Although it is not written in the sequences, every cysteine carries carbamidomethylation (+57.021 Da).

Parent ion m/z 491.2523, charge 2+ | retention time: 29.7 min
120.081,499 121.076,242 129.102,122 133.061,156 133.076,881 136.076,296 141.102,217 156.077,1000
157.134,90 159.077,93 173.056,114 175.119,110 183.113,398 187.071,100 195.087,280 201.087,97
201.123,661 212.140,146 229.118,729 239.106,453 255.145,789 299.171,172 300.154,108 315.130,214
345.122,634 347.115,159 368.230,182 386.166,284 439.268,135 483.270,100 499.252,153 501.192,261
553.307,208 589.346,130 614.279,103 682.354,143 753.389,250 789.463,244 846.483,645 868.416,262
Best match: LDAENAIVH
Confidence: 99%
Other contenders: none in contention
Molecular formula: C42H68N12O15
Matched intensity: 44%
From protein: Nucleolysin TIAR (TIAL1, Q01085)
Species: Homo sapiens
Termini: one end was not made by the enzyme
Stretches of unproven order: none
Assignments: 156.077 y1; 255.145 y2; 229.118 b2; 201.123 a2; 386.166 int. AENA; 868.416 y8; 753.389 y7; 315.130 int. AEN; 553.307 y5; 368.230 y3; 299.171 int. NAI; 682.354 y6; 439.268 y4; 300.154 b3; 614.279 b6

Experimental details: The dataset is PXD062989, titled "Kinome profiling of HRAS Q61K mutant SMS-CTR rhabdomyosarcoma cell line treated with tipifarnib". Source species: Homo sapiens. The proteins were cleaved with trypsin. Spectra were recorded on Q Exactive HF using HCD fragmentation.